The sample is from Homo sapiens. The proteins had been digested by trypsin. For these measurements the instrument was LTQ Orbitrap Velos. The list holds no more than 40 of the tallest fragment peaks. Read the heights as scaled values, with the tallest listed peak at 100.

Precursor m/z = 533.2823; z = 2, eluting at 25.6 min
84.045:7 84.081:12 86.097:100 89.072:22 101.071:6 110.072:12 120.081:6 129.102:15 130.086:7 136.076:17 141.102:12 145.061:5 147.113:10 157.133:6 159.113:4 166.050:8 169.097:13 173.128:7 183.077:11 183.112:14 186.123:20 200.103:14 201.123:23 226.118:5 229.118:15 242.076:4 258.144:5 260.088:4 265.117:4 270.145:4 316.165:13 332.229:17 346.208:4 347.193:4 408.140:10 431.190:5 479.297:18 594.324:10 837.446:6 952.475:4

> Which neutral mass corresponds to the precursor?
Subtract 1.00728 from the m/z and multiply the result by 2: 1064.550 Da.

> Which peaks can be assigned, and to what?
y1	147.113
y2	332.229
y3	479.297
y4	594.324
y7	837.446
y8	952.475
b2	229.118
y1-H2O	129.102
y1-NH3	130.086
a2	201.123
a3	258.144
internal GS	145.061
internal DGS-H2O	242.076
internal DGS	260.088
imm(K-NH3)	84.081
imm(L/I)	86.097
imm(F)	120.081

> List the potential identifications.
1) LDGSVDFK[+57.0215]K - strong, 90%

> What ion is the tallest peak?
What appears at m/z 86.097 is imm(L/I), namely the immonium ion of leucine or isoleucine.